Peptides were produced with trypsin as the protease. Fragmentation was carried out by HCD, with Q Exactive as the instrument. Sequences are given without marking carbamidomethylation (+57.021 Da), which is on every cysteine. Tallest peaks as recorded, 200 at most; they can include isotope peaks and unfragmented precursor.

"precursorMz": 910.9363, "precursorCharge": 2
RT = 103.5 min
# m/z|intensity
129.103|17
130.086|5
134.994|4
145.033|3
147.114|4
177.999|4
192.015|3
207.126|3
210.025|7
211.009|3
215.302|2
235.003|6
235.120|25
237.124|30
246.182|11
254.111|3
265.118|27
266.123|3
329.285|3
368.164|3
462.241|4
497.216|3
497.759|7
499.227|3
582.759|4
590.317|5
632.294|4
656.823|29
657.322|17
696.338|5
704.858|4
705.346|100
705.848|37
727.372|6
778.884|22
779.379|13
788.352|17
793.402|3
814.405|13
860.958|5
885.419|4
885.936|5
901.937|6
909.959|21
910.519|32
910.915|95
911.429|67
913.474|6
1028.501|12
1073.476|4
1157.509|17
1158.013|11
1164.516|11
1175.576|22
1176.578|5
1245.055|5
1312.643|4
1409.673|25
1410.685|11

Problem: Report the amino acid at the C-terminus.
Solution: K = lysine.

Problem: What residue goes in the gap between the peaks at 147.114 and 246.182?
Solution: Gap: 99.068 | Match: valine (V) | Residue mass: 99.068

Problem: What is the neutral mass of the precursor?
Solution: From (m/z − 1.00728) × 2 we get 1819.858 Da.

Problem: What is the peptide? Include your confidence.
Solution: TYFPHFDVSHGSAQ[Deamidated]VK
Conf.: 95%
Other candidates: none found

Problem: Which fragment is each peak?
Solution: y13(2+) at 705.346, y13(2+) isotope at 705.848, a2 at 237.124, y12(2+) at 656.823, b2 at 265.118, int PH at 235.120, y13 at 1409.673, y11 at 1175.576, y14(2+) at 778.884, y1-H2O at 129.103, y12(2+) isotope at 657.322, b14(2+) at 788.352, y8 at 814.405, y14(2+) isotope at 779.379, y10 at 1028.501, y13 isotope at 1410.685, y2 at 246.182, parent-H2O(2+) at 901.937, y7 at 727.372, y9 at 913.474, y13-H2O(2+) at 696.338, y1-NH3 at 130.086, y6 at 590.317, y11 isotope at 1176.578, y1 at 147.114, y12 at 1312.643, int PHFD at 497.216, b2 isotope at 266.123, int PH-CO at 207.126

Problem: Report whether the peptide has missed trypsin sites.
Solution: None were missed.